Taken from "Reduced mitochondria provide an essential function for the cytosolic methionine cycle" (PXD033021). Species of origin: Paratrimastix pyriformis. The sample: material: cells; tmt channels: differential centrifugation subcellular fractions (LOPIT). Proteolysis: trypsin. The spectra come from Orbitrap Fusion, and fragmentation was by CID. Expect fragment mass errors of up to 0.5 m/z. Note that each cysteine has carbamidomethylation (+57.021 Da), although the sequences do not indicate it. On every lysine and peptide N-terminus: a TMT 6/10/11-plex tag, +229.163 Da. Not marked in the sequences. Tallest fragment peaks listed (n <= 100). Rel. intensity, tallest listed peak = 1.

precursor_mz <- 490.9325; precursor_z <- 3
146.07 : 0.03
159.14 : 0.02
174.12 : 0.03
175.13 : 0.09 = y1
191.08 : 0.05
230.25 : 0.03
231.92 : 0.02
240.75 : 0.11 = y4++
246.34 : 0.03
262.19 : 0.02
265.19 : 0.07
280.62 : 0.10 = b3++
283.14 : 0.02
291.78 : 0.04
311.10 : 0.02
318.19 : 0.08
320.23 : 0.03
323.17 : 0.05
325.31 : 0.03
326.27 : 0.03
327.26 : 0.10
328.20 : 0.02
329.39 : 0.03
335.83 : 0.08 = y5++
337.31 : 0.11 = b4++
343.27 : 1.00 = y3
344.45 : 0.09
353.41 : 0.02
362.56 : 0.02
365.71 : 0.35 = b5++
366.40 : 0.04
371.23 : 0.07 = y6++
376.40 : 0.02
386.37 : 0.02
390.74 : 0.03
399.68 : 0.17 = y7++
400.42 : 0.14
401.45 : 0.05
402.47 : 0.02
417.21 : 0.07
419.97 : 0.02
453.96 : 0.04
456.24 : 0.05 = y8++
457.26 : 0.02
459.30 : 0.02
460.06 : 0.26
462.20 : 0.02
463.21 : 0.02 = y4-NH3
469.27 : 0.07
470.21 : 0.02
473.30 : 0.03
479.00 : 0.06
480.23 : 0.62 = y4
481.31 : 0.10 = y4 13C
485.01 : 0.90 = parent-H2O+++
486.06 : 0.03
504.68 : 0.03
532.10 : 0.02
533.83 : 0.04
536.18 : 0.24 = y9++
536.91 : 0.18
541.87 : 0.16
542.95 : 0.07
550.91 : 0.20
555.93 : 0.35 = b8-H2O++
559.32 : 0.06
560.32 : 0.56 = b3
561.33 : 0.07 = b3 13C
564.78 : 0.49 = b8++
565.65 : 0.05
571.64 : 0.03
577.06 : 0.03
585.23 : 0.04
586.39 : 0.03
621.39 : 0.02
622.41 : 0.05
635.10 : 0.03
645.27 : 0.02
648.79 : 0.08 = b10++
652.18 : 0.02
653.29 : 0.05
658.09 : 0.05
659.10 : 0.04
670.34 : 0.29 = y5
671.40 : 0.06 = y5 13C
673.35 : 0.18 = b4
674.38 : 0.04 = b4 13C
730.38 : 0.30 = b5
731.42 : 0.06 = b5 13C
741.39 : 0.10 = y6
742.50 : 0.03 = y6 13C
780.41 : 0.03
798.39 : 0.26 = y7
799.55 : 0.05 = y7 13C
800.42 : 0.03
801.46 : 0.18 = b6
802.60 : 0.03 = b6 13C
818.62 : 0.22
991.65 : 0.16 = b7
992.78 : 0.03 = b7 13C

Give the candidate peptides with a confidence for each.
{"VACIGAW[Trp->Kynurenin]HPAR": "strong"}

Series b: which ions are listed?
b3, b4, b5, b6, b7, b8 and b10.

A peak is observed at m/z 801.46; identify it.
The ion at m/z 801.46 is b6, corresponding to the first 6 residues (VACIGA), charge 1+.

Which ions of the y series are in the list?
y1, y3, y4, y5, y6, y7, y8 and y9.